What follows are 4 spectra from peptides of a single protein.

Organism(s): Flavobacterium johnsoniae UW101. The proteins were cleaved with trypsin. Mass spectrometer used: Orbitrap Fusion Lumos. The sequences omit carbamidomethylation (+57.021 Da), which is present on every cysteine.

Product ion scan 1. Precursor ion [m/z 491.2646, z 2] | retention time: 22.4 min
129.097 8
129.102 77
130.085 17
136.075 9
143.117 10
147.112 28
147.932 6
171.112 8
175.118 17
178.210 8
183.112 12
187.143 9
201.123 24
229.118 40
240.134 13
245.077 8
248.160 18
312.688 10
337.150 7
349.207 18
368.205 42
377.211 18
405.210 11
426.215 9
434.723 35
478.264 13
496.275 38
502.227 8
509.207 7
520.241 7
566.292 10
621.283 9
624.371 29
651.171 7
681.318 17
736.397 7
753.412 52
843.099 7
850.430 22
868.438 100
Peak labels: 147.112 y1 +K, 248.160 y2 +T, 349.207 y3 +T, 496.275 y4 +F, 624.371 y5 +K, 312.688 y5²⁺, 753.412 y6 +E, 377.211 y6²⁺, 868.438 y7 +D, 434.723 y7²⁺, 229.118 b2 +ID, 129.102 y1-H2O, 130.085 y1-NH3, 478.264 y4-H2O, 368.205 y6-H2O²⁺, 850.430 y7-H2O, 201.123 a2, 245.077 internal-DE, 405.210 internal-EKF, 520.241 internal-DEKF
Rank 1: IDEKFTTK (confident)

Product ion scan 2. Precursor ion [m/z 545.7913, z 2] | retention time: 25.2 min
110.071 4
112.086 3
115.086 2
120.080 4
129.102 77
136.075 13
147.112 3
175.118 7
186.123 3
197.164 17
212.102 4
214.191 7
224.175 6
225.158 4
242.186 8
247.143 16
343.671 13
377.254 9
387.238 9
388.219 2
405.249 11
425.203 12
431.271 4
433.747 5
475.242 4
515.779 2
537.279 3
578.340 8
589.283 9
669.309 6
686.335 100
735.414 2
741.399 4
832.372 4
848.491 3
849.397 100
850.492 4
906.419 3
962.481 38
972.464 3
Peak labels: 175.118 y1 +R, 475.242 y4 +GGW, 589.283 y5 +N, 686.335 y6 +P, 343.671 y6²⁺, 849.397 y7 +Y, 425.203 y7²⁺, 962.481 y8 +I, 242.186 b2 +KI, 405.249 b3 +Y, 669.309 y6-NH3, 832.372 y7-NH3, 224.175 b2-H2O, 225.158 b2-NH3, 387.238 b3-H2O, 388.219 b3-NH3, 214.191 a2, 377.254 a3, 537.279 parent-NH3²⁺, 212.102 internal-PN, 112.086 Imm-R-NH3, 136.075 Imm-Y
Rank 1: KIYPNGGWR (confident)

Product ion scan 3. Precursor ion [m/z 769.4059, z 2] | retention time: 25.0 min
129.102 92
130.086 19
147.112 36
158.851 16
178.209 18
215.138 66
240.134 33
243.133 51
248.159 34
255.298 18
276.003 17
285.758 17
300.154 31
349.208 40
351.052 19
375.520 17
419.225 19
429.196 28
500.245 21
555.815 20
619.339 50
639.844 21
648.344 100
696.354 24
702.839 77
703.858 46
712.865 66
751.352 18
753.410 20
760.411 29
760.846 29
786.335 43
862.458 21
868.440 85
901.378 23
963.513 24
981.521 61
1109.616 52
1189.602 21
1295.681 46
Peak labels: 147.112 y1 +K, 248.159 y2 +T, 349.208 y3 +T, 753.410 y6 +EKF, 868.440 y7 +D, 981.521 y8 +I, 1109.616 y9 +K, 1295.681 y11 +GE, 648.344 y11²⁺, 712.865 y12²⁺ +E, 243.133 b2 +IE, 300.154 b3 +G, 429.196 b4 +E, 1189.602 b10, 696.354 b12²⁺ +TT, 129.102 y1-H2O, 130.086 y1-NH3, 963.513 y8-H2O, 703.858 y12-H2O²⁺, 215.138 a2
Rank 1: IEGEKIDEKFTTK (confident)

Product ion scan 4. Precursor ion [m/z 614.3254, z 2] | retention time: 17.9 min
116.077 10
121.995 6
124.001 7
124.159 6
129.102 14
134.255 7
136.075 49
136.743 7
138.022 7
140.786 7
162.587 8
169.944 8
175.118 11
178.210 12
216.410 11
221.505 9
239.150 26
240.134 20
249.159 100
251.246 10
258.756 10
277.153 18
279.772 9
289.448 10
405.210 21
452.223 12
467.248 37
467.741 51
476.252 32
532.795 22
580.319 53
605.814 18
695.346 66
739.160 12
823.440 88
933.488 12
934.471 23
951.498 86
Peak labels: 175.118 y1 +R, 452.223 y3 +YN, 580.319 y4 +K, 695.346 y5 +D, 823.440 y6 +K, 951.498 y7 +Q, 476.252 y7²⁺, 532.795 y8²⁺ +I, 277.153 b2 +YI, 405.210 b3 +Q, 933.488 y7-H2O, 934.471 y7-NH3, 467.248 y7-H2O²⁺, 467.741 y7-NH3²⁺, 249.159 a2, 605.814 parent-NH3²⁺, 136.075 Imm-Y
Rank 1: YIQKDKYNR (confident)

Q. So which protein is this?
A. Peptidoglycan glycosyltransferase (Fjoh_1455, A5FJX5).

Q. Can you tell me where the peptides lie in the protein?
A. YIQKDKYNR (199-207), KIYPNGGWR (420-428), IEGEKIDEKFTTK (471-483), IDEKFTTK (476-483).

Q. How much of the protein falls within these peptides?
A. That is 31 of 657 residues, so 5%.